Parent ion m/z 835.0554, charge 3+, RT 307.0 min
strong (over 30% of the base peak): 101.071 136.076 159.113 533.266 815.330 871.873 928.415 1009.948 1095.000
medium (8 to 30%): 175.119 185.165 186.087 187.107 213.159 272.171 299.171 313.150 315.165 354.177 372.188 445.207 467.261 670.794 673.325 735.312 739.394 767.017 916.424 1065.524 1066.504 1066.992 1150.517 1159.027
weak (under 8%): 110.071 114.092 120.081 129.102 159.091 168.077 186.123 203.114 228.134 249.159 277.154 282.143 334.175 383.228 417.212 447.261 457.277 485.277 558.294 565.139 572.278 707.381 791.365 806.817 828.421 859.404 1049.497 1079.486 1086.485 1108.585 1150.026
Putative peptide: SVQGLYLLC(cam)EC(cam)DGTVC(cam)YGRPR
Assignment confidence: 99%
Runners-up: n/a
Calculated mass: 2502.1454 Da | Matched intensity: 76% | Backbone bonds with an ion: 12 of 20 | Neutral mass: 2502.144 Da | Residues whose order the peaks leave open: S1-V2, C11-D12, G13-R19
Labelled peaks:
101.071  immonium Q
136.076  immonium Y
159.113  a2
175.119  y1
186.087  internal QG
187.107  b2
228.134  internal VQ
249.159  internal LY-CO
272.171  y2
277.154  internal LY
299.171  internal QGL
315.165  b3
334.175  internal GLY
354.177  b4-H2O
372.188  b4
447.261  internal GLYL
467.261  b5-H2O
533.266  y9(2+)
565.139  internal C(cam)EC(cam)D
670.794  y11(2+)
735.312  y12(2+)
791.365  y6-NH3
806.817  y13-NH3(2+)
815.330  y13(2+)
871.873  y14(2+)
928.415  y15(2+)
1009.948  y16(2+)
1065.524  y9
1086.485  y18-NH3(2+)
1095.000  y18(2+)
1150.026  y19-H2O(2+)
1150.517  y19-NH3(2+)
1159.027  y19(2+)

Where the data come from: The sample was taken from Homo sapiens. Sample conditions: material: ejaculated spermatozoa. Enzyme used for proteolysis: trypsin. MS2 fragmentation method: HCD.